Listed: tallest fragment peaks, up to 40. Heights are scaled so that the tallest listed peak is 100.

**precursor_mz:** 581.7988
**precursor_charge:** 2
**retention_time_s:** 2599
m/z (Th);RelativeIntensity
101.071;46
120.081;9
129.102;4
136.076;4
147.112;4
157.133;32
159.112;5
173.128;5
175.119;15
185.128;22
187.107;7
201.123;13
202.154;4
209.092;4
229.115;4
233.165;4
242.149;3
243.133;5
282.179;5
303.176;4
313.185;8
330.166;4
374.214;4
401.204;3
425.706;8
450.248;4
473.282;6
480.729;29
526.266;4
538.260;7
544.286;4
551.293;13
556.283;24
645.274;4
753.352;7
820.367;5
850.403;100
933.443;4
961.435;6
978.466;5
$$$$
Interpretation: ALQPSDTFQR
Est. probability: 0.99
Formula: C50H79N15O17
Monoisotopic mass: 1161.5778 Da
Error: +4.5 ppm
Protein: Glycine cleavage system P protein (AXG93_1062s1130, A0A176W5Y8)
Location: 76-85
Observed mass: 1161.583 Da
Specificity: one end was not made by the enzyme
Stretches of unproven order: A1-L2, S5-D6
Assigned peaks: 101.07 = Q immonium, 120.08 = F immonium, 157.13 = a2, 175.12 = y1, 185.13 = b2, 242.15 = int(LQ), 303.18 = y2, 313.19 = b3, 425.71 = y7^2+, 450.25 = y3, 480.73 = y8-H2O^2+, 551.29 = y4, 753.35 = y6, 850.40 = y7, 961.44 = y8-NH3, 978.47 = y8

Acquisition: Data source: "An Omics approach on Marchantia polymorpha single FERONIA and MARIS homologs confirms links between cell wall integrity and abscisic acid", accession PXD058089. The biological material was derived from Marchantia polymorpha. Recorded for this sample: run type: fraction series; material: thallus with rhizoids; pooled conditions: Tak-1, Tak-2, Mpfer-1, Mpmri-1; extract: strong cation exchange fractionation; fraction: SCX fraction 6. The peptides result from digestion with trypsin. Fragmentation was carried out by HCD, with Q Exactive Plus as the instrument.